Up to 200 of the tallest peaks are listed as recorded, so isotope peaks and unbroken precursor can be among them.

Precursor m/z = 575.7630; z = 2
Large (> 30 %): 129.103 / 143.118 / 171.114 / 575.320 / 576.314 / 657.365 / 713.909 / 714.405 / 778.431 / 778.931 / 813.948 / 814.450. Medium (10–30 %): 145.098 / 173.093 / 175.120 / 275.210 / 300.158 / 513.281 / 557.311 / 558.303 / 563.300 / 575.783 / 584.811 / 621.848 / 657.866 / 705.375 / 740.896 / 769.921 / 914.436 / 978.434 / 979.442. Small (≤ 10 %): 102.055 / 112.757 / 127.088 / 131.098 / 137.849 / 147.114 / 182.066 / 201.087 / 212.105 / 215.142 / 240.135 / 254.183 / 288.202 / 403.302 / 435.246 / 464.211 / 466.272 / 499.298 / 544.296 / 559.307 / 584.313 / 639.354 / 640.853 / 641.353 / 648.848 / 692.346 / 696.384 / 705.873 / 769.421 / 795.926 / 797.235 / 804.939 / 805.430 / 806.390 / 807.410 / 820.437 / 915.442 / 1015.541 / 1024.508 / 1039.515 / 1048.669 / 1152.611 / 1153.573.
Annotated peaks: y1 +R (175.12); y2 +I (288.20); y3 +M[Oxidation] (435.25); y4 +Q (563.30); y5 +E (692.35); y6 +N (806.39); y8 +GD (978.43); b2 +AT (173.09); y4-CH4SO (499.30); y8-CH4SO (914.44); b3-H2O (212.11); a2 (145.10); imm E (102.06); y8-CH4SO isotope (915.44); y8 isotope (979.44)
Rank 1: ATGDNEQM[Oxidation]IR, fairly high
PTMs: oxidation on M8
Molecular formula: C44H75N15O19S
Calculated mass: 1149.5084 Da
Precursor mass error: +2.6 ppm
Intensity explained: 15%
Backbone bonds with an ion: 7 of 9
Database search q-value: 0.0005
Order taken from the database: A1-T2, G3-D4

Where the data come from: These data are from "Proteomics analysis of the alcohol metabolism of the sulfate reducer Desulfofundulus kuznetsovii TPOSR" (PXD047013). Sample origin: Desulfofundulus sp. TPOSR. Experimental condition: strain: TPOSR (DSM 110707); genome: GCF_011393055.1; material: cells; treatment: lactate (20 mM) as electron donor; time: mid-exponential phase. The digestion used trypsin. MS/MS on Orbitrap Exploris 480, fragmentation by HCD.